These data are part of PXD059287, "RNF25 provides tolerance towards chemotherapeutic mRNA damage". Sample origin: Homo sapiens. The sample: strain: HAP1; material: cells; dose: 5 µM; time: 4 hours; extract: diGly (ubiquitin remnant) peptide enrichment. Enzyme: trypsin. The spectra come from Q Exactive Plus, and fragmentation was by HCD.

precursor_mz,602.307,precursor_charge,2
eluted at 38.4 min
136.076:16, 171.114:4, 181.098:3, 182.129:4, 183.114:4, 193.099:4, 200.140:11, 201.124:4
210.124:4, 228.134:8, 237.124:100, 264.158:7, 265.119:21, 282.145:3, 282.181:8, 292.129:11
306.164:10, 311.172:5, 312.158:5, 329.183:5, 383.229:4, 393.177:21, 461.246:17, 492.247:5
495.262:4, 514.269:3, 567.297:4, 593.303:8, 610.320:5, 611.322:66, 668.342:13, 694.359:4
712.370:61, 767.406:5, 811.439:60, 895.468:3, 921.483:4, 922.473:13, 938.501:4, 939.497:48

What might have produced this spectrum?
TYQVTPMTPR(+10) (prob. 0.99)

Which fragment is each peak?
mz,ion
136.076,imm. Y
183.114,internal VT-H2O
200.140,internal QV-CO
201.124,internal VT
228.134,internal QV
237.124,a2
265.119,b2
282.181,y2
292.129,internal YQ
306.164,y5++
311.172,internal QVT-H2O
329.183,internal QVT
383.229,y3
393.177,b3
461.246,y8-H2O++
492.247,b4
514.269,y4
611.322,y5
694.359,y6-H2O
712.370,y6
811.439,y7
921.483,y8-H2O
922.473,y8-NH3
939.497,y8

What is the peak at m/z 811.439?
m/z 811.439 is labelled y7, which refers to the last 7 residues (VTPMTPR), charge 1+.

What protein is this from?
Disks large-associated protein 5 (DLGAP5, Q15398), residues 322 to 331.

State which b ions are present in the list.
b2, b3 and b4.

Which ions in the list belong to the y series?
y2, y3, y4, y5, y6, y7 and y8.